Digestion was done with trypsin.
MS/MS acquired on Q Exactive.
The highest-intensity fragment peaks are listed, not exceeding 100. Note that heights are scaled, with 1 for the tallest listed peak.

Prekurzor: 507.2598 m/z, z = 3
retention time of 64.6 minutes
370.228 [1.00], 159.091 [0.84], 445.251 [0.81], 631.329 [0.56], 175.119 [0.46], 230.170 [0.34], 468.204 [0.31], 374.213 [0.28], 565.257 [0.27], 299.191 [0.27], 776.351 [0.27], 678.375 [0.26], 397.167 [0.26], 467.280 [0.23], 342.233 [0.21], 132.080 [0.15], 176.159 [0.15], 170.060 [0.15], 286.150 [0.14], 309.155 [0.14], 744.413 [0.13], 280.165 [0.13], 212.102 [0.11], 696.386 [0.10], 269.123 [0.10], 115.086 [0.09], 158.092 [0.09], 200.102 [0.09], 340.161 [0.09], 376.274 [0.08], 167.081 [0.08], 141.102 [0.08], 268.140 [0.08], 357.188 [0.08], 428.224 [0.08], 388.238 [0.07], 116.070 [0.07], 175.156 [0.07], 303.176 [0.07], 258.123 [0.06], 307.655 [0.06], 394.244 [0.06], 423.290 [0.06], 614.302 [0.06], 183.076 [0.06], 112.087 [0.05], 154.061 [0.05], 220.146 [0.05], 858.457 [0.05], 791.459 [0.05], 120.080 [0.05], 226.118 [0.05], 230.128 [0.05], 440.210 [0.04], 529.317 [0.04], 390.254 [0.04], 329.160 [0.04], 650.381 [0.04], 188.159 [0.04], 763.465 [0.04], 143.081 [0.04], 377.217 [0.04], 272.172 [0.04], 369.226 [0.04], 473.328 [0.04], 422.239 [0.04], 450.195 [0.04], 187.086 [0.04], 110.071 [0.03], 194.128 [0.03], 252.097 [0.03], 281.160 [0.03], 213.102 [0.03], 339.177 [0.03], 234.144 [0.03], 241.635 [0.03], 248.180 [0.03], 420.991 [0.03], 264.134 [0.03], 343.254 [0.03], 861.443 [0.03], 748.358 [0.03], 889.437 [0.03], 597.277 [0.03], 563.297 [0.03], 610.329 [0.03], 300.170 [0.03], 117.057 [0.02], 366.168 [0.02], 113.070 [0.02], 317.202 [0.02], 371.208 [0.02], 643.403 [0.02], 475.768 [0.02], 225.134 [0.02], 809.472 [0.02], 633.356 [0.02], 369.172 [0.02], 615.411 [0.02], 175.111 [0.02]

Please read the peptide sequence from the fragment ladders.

Precursor neutral mass is 1518.758 Da (m/z 507.2598, charge state 3+).

Reading from the C-terminal end, the y series starts at water plus a proton (19.018):
y1 175.119: +156.101 = R
y2 303.176: +128.057 = Q
y3 374.213: +71.037 = A
y4 445.251: +71.038 = A
y5 631.329: +186.078 = W
y6 744.413: +113.084 = L/I
y7 858.457: +114.044 = N
Delta (MH+ - last y): 661.31 = a gap, left open

b ladder (N-terminus first), start = proton (1.007):
b1 397.167: +396.160 = S(+79.97) with the terminal +229.16
b2 468.204: +71.037 = A
b3 565.257: +97.053 = P
b5 776.351: +211.094 = a mass that would fit N + P
b6 889.437: +113.086 = L/I

Given the precursor mass, the b ion at 565.257 and the y ion at 858.457 break bonds that are 97.06 apart: P

Assigned peptide (+229.16)-S(+79.97)APPNLWAAQR, theoretical mass 1518.755 Da. The ladders do not distinguish L from I.

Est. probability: 99%
Annotated peaks: 112.087 (immonium R-NH3); 115.086 (internal-AA-CO); 143.081 (internal-AA); 158.092 (y1-NH3); 159.091 (immonium W); 175.119 (y1); 200.102 (internal-AQ); 212.102 (internal-PN); 230.128 (internal-WA-CO); 230.170 (tag ion); 258.123 (internal-WA); 272.172 (internal-LW-CO); 286.150 (y2-NH3); 300.170 (internal-LW); 303.176 (y2); 307.655 (y5-NH3++); 309.155 (internal-PPN); 329.160 (internal-WAA); 357.188 (y3-NH3); 369.172 (a1); 370.228 (b2-H3PO4); 371.208 (internal-LWA); 374.213 (y3); 397.167 (b1); 422.239 (internal-PPNL); 428.224 (y4-NH3); 440.210 (a2); 445.251 (y4); 450.195 (b2-H2O); 467.280 (b3-H3PO4); 468.204 (b2); 565.257 (b3); 614.302 (y5-NH3); 631.329 (y5); 678.375 (b5-H3PO4); 744.413 (y6); 748.358 (a5); 776.351 (b5); 791.459 (b6-H3PO4); 858.457 (y7); 861.443 (a6); 889.437 (b6)